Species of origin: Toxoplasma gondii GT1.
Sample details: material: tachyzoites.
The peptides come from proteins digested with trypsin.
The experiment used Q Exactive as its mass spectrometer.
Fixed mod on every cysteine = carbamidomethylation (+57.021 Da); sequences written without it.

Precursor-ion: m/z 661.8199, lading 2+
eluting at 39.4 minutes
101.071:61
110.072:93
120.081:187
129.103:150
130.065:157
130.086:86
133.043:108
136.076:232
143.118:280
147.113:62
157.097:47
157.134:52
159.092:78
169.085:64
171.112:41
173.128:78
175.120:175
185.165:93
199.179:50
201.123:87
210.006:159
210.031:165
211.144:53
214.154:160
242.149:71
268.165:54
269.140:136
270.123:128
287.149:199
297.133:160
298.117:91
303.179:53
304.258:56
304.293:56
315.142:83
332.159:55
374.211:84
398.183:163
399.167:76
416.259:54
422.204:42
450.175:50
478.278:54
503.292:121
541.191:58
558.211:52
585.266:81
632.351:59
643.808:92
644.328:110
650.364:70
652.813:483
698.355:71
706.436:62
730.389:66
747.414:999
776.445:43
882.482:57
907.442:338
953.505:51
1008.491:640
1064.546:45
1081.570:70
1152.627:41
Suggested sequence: QWTCPFSLQR
Match probability: 0.99
Elemental formula: C59H87N17O16S; Precursor error: +1.1 ppm; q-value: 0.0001
Annotated peaks:
* 101.07 = a(1)
* 120.08 = immonium F
* 133.04 = immonium C(cam)
* 159.09 = immonium W
* 173.13 = internal SL-CO
* 175.12 = y(1)
* 201.12 = internal SL
* 214.15 = internal LQ-CO
* 242.15 = internal LQ
* 287.15 = a(2)
* 297.13 = b(2)-H2O
* 298.12 = b(2)-NH3
* 303.18 = y(2)
* 315.14 = b(2)
* 332.16 = internal PFS
* 374.21 = y(6)(2+)
* 398.18 = b(3)-H2O
* 399.17 = b(3)-NH3
* 416.26 = y(3)
* 503.29 = y(4)
* 558.21 = b(4)-H2O
* 632.35 = y(5)-H2O
* 650.36 = y(5)
* 652.81 = p-H2O(2+)
* 730.39 = y(6)-NH3
* 747.41 = y(6)
* 907.44 = y(7)
* 1008.49 = y(8)